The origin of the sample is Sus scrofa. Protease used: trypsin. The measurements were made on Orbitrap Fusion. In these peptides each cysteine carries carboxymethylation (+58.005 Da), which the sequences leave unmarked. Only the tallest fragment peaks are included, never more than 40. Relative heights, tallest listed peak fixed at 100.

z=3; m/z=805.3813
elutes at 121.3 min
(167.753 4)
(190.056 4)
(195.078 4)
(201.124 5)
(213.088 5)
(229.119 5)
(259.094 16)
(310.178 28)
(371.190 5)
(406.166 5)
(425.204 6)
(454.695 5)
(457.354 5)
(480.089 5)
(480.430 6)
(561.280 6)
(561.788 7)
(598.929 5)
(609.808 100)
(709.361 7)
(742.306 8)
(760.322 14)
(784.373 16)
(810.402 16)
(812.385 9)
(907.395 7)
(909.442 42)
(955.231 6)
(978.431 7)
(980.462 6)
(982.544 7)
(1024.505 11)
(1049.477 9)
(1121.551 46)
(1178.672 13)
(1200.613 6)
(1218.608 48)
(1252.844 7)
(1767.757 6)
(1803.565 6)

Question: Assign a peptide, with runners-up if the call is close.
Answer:
#1 EEIEQMFAAFPPDVTGNLDYK [near certain]

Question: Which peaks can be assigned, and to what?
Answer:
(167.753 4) ?
(190.056 4) ?
(195.078 4) ?
(201.124 5) VT internal
(213.088 5) PD internal
(229.119 5) LD internal
(259.094 16) b2
(310.178 28) y2
(371.190 5) ?
(406.166 5) ?
(425.204 6) y3
(454.695 5) ?
(457.354 5) ?
(480.089 5) ?
(480.430 6) ?
(561.280 6) y10++
(561.788 7) ?
(598.929 5) ?
(609.808 100) y11++
(709.361 7) y6
(742.306 8) b6-H2O
(760.322 14) b6
(784.373 16) ?
(810.402 16) y7
(812.385 9) ?
(907.395 7) b7
(909.442 42) ?
(955.231 6) ?
(978.431 7) b8
(980.462 6) ?
(982.544 7) ?
(1024.505 11) y9
(1049.477 9) b9
(1121.551 46) y10
(1178.672 13) ?
(1200.613 6) ?
(1218.608 48) y11
(1252.844 7) ?
(1767.757 6) ?
(1803.565 6) ?

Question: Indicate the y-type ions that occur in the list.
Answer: y2, y3, y6, y7, y9, y10 and y11.

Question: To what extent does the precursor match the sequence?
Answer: Calculated m/z: 805.3789; error: +3.0 ppm.